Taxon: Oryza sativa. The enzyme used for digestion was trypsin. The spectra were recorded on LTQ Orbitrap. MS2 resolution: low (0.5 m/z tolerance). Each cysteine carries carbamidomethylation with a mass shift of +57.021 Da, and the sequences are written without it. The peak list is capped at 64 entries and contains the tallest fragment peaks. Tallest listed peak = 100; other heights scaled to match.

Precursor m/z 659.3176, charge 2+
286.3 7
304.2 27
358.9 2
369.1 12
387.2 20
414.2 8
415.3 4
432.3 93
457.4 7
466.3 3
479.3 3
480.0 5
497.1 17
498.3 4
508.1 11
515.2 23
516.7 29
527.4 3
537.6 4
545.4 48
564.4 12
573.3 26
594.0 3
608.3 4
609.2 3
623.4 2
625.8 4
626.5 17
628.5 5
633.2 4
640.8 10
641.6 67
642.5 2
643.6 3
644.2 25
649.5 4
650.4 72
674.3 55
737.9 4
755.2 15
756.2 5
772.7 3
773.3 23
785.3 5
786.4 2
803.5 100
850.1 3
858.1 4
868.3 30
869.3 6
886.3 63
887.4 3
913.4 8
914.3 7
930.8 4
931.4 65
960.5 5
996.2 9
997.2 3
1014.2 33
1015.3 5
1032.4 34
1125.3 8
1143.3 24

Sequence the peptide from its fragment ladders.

The 2+ precursor ion, m/z 659.3176, has neutral mass 1316.621 Da.

The y-ion series, read from the C-terminus, with a start of 19.018 (water plus a proton):
y2 304.2: +285.2 = a gap that fits E + R, or V + W (order open)
y3 432.3: +128.1 = K/Q
y4 545.4: +113.1 = L/I
y5 674.3: +128.9 = E
y6 803.5: +129.2 = E
y7 931.4: +127.9 = K/Q
y8 1032.4: +101.0 = T
Remainder from the last y ion to MH+: 285.2 = a gap that fits E + R, or V + W (order open)

Reading from the N-terminal end, the b series starts at a proton (1.007):
b? 387.2: +386.2 = a stretch that the mass alone does not identify
b? 515.2: +128.0 = K/Q
b? 644.2: +129.0 = E
b? 773.3: +129.1 = E
b? 886.3: +113.0 = L/I
b? 1143.3: +257.0 = a gap that fits A + W, or C(+57.02) + P, or E + K/Q, or R + T (order open)
From the end of the b ladder to the whole peptide (MH+, less water): 156.3 = R

Between the cleavages of b 1143.3 and y 304.2, by the precursor mass: 128.9 = E

Together the steps give (285.2 Da)T(K/Q)EEL(K/Q)ER, with each open stretch written as its mass. Mass does not tell L from I, so L stands for either.

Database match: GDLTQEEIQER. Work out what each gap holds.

285.2 Da is GDL, whose residues add up to 285.132.
Total: 1316.621 Da calculated, 1316.621 Da from the precursor.

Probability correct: 99%
Marked peaks: y2 (304.2); b4-18 (369.1); b4 (387.2); y3-18 (414.2); y3 (432.3); y7^2 (466.3); b5-18 (497.1); b5 (515.2); y8^2 (516.7); y4 (545.4); y9-18^2 (564.4); y9^2 (573.3); b6 (644.2); prec-18^2 (650.4); y5 (674.3); b7-18 (755.2); b7 (773.3); y6-18 (785.3); y6 (803.5); b8-18 (868.3); b8 (886.3); b8 M+1 (887.4); y7-18 (913.4); y7 (931.4); y8 (1032.4); b10-18 (1125.3); b10 (1143.3)